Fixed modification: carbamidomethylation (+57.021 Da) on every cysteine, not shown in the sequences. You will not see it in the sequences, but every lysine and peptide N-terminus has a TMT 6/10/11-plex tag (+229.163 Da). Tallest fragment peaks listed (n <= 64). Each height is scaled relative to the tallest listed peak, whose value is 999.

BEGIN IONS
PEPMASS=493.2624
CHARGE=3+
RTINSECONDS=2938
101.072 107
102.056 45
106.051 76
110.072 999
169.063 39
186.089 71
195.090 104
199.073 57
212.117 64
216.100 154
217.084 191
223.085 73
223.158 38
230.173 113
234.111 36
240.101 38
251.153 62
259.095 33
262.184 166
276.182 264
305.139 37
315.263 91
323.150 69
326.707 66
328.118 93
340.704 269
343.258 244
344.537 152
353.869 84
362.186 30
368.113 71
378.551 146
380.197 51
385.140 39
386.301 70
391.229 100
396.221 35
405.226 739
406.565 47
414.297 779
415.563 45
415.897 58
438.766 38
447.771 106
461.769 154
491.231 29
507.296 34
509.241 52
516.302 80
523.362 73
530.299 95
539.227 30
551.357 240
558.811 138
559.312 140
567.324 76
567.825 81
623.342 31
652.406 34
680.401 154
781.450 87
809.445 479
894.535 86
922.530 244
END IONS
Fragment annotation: {"106.051": "y1", "234.111": "y2", "343.258": "b1", "414.297": "b2", "551.357": "b3", "276.182": "b3^2", "680.401": "b4", "340.704": "b4^2", "809.445": "b5", "405.226": "b5^2", "922.530": "b6", "461.769": "b6^2", "530.299": "b7^2", "558.811": "b8^2", "216.100": "y2-H2O", "217.084": "y2-NH3", "539.227": "y5-NH3", "396.221": "b5-H2O^2", "315.263": "a1", "386.301": "a2", "523.362": "a3", "652.406": "a4", "781.450": "a5", "894.535": "a6", "186.089": "internal GQ", "195.090": "internal HG", "223.158": "internal IH-CO", "251.153": "internal IH", "259.095": "internal EE", "323.150": "internal HGQ", "362.186": "internal EIH-H2O", "380.197": "internal EIH", "509.241": "internal HEEI", "101.072": "immonium Q", "102.056": "immonium E", "110.072": "immonium H", "230.173": "tag ion", "559.312": "b8^2 M+1"}
Candidate sequences:
- IAHEEIHGQQS - high
PTMs: only the fixed ones
Chemical formula: C60[13C]4H101N18[15N]O21
Mass error: +8.8 ppm
Bonds covered: 10 of 10
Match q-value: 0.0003
Precursor neutral mass: 1476.765 Da

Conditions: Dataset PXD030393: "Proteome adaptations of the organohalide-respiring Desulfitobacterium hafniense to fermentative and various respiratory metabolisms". Biological source: Desulfitobacterium hafniense DCB-2. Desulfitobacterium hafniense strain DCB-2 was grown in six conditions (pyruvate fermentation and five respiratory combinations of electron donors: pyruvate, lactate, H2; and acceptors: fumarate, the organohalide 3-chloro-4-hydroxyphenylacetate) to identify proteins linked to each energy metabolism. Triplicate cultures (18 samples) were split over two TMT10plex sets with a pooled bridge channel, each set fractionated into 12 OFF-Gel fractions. Peptides were produced with trypsin as the protease. Mass spectrometer: Orbitrap Fusion Lumos. Fragmentation method: HCD.